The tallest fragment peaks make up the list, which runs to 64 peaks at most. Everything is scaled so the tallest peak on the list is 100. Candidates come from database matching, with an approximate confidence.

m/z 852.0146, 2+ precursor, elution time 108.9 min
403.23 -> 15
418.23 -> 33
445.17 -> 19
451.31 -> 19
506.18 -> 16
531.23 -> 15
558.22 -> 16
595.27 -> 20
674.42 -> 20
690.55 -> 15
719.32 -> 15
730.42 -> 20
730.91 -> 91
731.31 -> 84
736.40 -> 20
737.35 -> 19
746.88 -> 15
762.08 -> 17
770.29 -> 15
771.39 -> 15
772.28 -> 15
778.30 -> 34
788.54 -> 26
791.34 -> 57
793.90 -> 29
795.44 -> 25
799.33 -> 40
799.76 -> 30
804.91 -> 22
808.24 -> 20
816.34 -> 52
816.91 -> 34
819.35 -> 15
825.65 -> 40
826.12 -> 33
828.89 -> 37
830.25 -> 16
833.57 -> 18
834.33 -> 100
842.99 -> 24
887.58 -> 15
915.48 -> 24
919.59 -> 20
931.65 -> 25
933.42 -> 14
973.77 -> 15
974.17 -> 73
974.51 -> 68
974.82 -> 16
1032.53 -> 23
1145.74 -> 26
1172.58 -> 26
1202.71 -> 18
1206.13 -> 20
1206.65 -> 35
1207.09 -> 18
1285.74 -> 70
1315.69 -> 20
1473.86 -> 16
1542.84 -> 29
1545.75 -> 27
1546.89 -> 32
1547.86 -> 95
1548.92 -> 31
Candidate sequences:
- (+304.21)-LLQEMLLGIGGVR 90%
Theoretical neutral mass: 1702.0136 Da | Intensity explained: 18% | Precursor neutral mass: 1702.015 Da | Residues the ladder does not order: Q3-E4, G10-R13
Interpreted peaks: b1 418.23; b2 531.23; y6 558.22; b4 788.54; precursor-H2O^2 842.99; y9 915.48; b5 919.59; b6 1032.53; b7 1145.74; y11 1172.58; b8 1202.71; y12 1285.74; b9 1315.69

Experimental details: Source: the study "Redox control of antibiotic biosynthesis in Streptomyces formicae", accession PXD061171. This sample is of Streptomyces formicae origin. Experimental condition: material: whole-cell biomass; medium: SFM agar; time: 5 days growth. enzyme=trypsin. Data were collected with CID fragmentation on Orbitrap Eclipse. The fragment scans are low resolution (about ±0.5 m/z).